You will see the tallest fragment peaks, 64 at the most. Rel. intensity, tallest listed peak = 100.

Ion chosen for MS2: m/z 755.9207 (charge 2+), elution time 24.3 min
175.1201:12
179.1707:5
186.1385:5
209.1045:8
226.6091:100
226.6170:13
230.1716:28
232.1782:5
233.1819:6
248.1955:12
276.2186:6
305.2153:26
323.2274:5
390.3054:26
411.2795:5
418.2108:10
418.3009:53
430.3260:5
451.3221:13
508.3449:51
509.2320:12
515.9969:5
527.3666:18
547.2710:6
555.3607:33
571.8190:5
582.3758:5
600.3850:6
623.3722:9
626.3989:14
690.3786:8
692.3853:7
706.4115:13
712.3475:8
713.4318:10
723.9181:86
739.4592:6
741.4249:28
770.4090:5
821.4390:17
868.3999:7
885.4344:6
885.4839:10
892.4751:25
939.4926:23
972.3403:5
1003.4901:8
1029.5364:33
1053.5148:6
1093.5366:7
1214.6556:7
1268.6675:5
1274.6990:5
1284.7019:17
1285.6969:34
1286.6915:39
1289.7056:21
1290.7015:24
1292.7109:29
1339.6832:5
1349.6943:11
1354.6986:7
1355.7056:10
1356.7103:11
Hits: {"(+304.21)-IHADM(+15.99)DGK(+304.21)": 0.99}
Elemental formula: C52[13C]14H109N13[15N]4O20S | Protein match: PH and SEC7 domain-containing protein 3 (Psd3, Q2PFD7) | Neutral mass: 1509.827 Da | Order not shown by the fragments: none
Peaks accounted for: 305.22 -> tag ion; 390.31 -> a(1); 418.30 -> b(1); 451.32 -> y(1); 508.34 -> y(2); 527.37 -> a(2); 547.27 -> y(7)^2+; 555.36 -> b(2); 623.37 -> y(3); 626.40 -> b(3); 706.41 -> y(4)-CH4SO; 713.43 -> a(4); 723.92 -> precursor-CH4SO^2+; 741.42 -> b(4); 770.41 -> y(4); 821.44 -> y(5)-CH4SO; 885.43 -> y(5); 892.48 -> y(6)-CH4SO; 939.49 -> b(6)-CH4SO; 1003.49 -> b(6); 1029.54 -> y(7)-CH4SO; 1093.54 -> y(7)

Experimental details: Origin (species): Mus musculus. Sample conditions: run type: fraction series; material: neocortex; fraction: basic pH fraction 64. The digest was prepared with trypsin. Spectra were recorded on Orbitrap Exploris 480 using HCD fragmentation.